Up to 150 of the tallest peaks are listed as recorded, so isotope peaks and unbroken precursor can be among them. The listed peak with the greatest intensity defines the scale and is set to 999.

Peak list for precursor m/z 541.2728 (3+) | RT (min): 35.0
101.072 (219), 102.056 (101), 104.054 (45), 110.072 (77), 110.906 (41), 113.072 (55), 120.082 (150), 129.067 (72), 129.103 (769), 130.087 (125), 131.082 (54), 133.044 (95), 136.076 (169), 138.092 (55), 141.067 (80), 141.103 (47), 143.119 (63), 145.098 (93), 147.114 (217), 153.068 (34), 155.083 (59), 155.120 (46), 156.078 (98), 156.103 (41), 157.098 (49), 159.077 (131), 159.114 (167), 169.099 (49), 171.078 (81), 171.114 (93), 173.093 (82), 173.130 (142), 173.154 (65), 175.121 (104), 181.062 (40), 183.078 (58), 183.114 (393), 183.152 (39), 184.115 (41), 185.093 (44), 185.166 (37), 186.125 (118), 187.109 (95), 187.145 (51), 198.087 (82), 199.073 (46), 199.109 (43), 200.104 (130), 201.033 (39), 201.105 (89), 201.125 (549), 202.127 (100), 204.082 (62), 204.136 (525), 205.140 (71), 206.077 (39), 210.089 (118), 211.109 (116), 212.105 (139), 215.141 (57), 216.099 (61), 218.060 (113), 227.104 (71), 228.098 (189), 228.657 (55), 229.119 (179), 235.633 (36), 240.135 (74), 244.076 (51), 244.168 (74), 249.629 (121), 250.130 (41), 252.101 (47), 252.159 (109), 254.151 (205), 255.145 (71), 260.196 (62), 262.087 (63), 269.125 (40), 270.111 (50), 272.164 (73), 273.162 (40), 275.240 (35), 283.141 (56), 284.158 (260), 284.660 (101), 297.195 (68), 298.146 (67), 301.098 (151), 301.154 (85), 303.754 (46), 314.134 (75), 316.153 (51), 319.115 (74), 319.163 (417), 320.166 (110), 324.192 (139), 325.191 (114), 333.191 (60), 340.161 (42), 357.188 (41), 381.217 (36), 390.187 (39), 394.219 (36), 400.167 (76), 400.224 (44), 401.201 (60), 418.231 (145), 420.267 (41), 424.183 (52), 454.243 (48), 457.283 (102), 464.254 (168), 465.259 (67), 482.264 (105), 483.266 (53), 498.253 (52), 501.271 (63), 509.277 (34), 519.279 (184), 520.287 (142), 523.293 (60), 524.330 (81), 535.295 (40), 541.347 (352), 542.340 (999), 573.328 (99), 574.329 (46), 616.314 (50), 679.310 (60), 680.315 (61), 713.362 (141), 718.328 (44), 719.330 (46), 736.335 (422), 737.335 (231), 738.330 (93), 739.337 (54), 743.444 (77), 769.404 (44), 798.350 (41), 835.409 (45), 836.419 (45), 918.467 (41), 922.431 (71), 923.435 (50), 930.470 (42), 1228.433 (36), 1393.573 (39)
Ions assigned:
y(1) +K	147.114
y(2) +G	204.136
y(3) +D	319.163
y(4) +V	418.231
y(5) +T	519.279
y(6) +C[Carbamidomethyl]	679.310
y(6)++	340.161
y(7) +G	736.335
y(8) +V	835.409
y(9) +S	922.431
b(2) +EV	229.119
y(1)-H2O	129.103
y(1)-NH3	130.087
y(2)-H2O	186.125
y(2)-NH3	187.109
y(3)-H2O	301.154
y(4)-H2O	400.224
y(4)-NH3	401.201
y(4)-NH3++	201.105
y(5)-H2O	501.271
y(7)-H2O	718.328
b(2)-H2O	211.109
b(3)-H2O	324.192
b(4)-H2O	381.217
b(5)-H2O	482.264
a(1)	102.056
a(2)	201.125
internal LGT-H2O	254.151
internal LGT	272.164
internal TVD	316.153
immonium Q	101.072
immonium C(cam)	133.044
a(2) M+1	202.127
y(2) M+1	205.140
y(3) M+1	320.166
b(5)-H2O M+1	483.266
y(5) M+1	520.287
y(6) M+1	680.315
y(7)-H2O M+1	719.330
y(7) M+1	737.335
y(8) M+1	836.419
y(9) M+1	923.435
Best hit: EVLGTAQSVGC[Carbamidomethyl]TVDGK isolated at M+1, 90%
Modified residues: carbamidomethylation on C11; Theoretical neutral mass: 1619.7825 Da; Matched intensity: 41%; Measured neutral mass: 1620.797 Da (M+1 peak)

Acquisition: The sample analysed here came from Drosophila melanogaster. Proteolysis: trypsin. The measurements used Q Exactive as the mass spectrometer and HCD for fragmentation.